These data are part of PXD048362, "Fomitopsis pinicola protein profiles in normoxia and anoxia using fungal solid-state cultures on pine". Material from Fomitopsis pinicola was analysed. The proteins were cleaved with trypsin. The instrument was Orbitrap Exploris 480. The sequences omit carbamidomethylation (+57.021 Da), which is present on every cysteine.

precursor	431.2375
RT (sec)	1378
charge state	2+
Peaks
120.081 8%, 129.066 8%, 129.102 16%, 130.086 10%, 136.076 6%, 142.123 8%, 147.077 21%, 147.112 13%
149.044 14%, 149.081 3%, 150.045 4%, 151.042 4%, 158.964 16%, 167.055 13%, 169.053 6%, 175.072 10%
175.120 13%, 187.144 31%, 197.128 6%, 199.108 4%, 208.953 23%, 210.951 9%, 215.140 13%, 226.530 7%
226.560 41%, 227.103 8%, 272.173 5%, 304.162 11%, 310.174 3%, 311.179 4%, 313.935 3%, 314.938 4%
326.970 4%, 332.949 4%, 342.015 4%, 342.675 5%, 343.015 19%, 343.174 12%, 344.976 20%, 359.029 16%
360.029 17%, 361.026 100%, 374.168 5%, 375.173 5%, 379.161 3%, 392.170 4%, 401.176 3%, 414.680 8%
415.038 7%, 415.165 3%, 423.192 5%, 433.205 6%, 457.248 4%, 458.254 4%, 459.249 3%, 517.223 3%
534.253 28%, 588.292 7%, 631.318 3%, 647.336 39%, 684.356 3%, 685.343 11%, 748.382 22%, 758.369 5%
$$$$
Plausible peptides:
  LTITEER 99%
Elemental formula: C36H64N10O14 | Share of listed intensity explained: 24% | Neutral mass: 860.460 Da
Labelled peaks: 175.12 [y1]; 187.14 [a2]; 197.13 [b2-H2O]; 215.14 [b2]; 304.16 [y2]; 433.21 [y3]; 517.22 [y4-NH3]; 534.25 [y4]; 647.34 [y5]; 748.38 [y6]